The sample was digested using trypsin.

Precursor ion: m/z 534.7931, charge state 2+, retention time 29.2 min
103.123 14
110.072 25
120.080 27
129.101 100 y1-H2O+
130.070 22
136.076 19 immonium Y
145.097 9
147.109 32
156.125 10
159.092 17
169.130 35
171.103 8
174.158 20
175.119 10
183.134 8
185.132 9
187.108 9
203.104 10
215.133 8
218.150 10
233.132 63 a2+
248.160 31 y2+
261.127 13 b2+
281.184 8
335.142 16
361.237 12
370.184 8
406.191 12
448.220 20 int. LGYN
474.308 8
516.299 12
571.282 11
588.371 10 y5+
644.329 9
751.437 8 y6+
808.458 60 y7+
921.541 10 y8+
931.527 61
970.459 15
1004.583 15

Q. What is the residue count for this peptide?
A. Length: 9 residues.

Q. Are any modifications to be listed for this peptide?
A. The answer is yes: oxidation on M1.

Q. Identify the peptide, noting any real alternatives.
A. M(ox)LGYNLITK - secure

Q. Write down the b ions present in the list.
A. b2.

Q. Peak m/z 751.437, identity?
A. m/z 751.437, ion y6+, the last 6 residues (YNLITK), charge 1+.